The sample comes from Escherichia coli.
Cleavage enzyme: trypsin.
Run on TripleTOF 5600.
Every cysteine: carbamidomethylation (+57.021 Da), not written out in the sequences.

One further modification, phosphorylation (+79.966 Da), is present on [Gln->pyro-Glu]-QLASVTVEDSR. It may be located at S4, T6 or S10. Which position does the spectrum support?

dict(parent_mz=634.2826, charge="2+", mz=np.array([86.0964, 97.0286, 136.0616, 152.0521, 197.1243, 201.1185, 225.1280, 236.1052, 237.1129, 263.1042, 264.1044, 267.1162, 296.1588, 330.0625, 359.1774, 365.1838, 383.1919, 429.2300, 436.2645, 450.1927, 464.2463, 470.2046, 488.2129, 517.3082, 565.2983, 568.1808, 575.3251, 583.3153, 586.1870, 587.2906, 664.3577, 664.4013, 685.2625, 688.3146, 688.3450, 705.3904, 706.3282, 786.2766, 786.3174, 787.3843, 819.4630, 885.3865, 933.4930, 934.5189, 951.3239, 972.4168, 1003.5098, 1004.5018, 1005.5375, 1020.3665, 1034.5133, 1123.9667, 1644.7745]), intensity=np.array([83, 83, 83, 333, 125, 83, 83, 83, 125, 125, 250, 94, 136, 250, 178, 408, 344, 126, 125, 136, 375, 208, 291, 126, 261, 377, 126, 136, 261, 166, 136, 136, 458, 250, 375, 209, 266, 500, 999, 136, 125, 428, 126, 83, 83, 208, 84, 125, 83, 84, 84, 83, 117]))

The site is S10, and the peptide is written [Gln->pyro-Glu]-QLASVTVEDS[Phospho]R. Ion evidence (b6 at 583.3153, y4 at 586.1870 and y5 at 685.2625) fits S10, not T6. Evidence: y5 at 685.2625, y6 at 786.3174 and y7 at 885.3865. Fits S10. Does not fit S4.

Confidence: 0.99
Peak labels: 86.0964 [imm(L/I)] | 225.1280 [b2] | 296.1588 [b3] | 359.1774 [y3-H3PO4] | 365.1838 [b4-H2O] | 383.1919 [b4] | 464.2463 [b5-H2O] | 488.2129 [y4-H3PO4] | 565.2983 [b6-H2O] | 568.1808 [y4-H2O] | 583.3153 [b6] | 586.1870 [y4] | 587.2906 [y5-H3PO4] | 664.3577 [b7-H2O] | 685.2625 [y5] | 688.3146 [y6-H3PO4] | 786.3174 [y6] | 787.3843 [y7-H3PO4] | 885.3865 [y7] | 972.4168 [y8]